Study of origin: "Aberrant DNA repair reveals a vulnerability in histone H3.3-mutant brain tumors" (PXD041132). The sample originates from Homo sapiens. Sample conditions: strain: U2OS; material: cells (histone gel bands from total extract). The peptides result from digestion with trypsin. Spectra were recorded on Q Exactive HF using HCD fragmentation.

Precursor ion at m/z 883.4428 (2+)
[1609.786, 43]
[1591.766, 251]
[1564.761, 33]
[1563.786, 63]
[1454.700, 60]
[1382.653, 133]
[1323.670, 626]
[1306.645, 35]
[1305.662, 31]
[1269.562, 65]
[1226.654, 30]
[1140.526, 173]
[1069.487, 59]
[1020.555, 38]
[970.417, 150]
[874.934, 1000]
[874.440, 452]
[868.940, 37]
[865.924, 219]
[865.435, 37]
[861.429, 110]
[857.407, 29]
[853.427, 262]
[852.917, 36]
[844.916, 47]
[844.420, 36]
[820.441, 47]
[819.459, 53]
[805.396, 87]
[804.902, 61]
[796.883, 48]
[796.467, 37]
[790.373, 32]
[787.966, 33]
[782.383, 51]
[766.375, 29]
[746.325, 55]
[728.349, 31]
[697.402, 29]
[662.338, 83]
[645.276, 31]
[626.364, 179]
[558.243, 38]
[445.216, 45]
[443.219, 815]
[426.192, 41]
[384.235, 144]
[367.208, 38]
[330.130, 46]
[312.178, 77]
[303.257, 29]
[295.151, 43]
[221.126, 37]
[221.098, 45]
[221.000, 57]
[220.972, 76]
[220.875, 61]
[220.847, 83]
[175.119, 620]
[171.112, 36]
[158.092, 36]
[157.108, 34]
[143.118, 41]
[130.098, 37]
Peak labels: [(143.118, "a2"), (157.108, "y1-H2O"), (158.092, "y1-NH3"), (171.112, "b2"), (175.119, "y1"), (295.151, "y2-NH3"), (312.178, "y2"), (367.208, "b4-NH3"), (384.235, "b4"), (426.192, "y3-NH3"), (443.219, "y3"), (558.243, "y4"), (626.364, "b6"), (645.276, "y5"), (662.338, "b13 2+"), (697.402, "b7"), (746.325, "y6"), (796.467, "b8"), (874.440, "prec-H2O 2+"), (874.934, "prec-NH3 2+"), (970.417, "y8"), (1020.555, "b10"), (1069.487, "y9"), (1140.526, "y10"), (1269.562, "y11"), (1305.662, "b13-H2O"), (1306.645, "b13-NH3"), (1323.670, "b13"), (1382.653, "y12"), (1454.700, "b14"), (1591.766, "b15")]
Peptide call: AVGRLEAVSHTSDMHR (0.99)
Chemical formula: C72H120N26O24S
Precursor mass error: +1.2 ppm
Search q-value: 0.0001
Source protein: Adenylyl cyclase-associated protein 1 (CAP1, Q01518)
Location: 14-29
Organism: Homo sapiens
Precursor neutral mass: 1764.871 Da
Order not fixed by the main ion series: A1-V2, G3-R4, S9-H10